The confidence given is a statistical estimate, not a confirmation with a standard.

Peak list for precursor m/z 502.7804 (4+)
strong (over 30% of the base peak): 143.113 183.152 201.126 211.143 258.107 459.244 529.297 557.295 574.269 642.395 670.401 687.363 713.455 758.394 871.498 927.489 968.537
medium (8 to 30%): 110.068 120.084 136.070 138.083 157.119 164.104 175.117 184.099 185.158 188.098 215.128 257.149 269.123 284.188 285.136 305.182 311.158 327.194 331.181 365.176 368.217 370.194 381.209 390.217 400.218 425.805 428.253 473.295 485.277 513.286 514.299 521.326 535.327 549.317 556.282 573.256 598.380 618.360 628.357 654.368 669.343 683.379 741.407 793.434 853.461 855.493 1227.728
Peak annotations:
ion	m/z
y(1)	175.12
y(3)	459.24
y(4)	574.27
y(5)	687.36
y(6)	758.39
y(8)	968.54
b(5)	557.30
b(6)	670.40
b(9)	927.49
y(5)-H2O	669.34
y(7)-H2O	853.46
a(6)	642.40
internal AAD	258.11
imm(H)	110.07
Peptide matches:
* AVRETLAADIPLAIDHFR: almost certain, 99%
Mods: none | Molecular formula: C90H146N26O26 | Monoisotopic mass: 2007.0902 Da | Precursor error: +1.2 ppm | Explained intensity: 39% | Bond coverage: 9 of 17 | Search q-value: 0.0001 | Species: Corynebacterium glutamicum | Order taken from the database: A1-T5, A7-D9, P11-L12, H16-F17

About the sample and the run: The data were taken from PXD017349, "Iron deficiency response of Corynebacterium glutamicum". Sample species: Corynebacterium glutamicum ATCC 13032. Protein cleavage by trypsin. Spectra from TripleTOF 6600.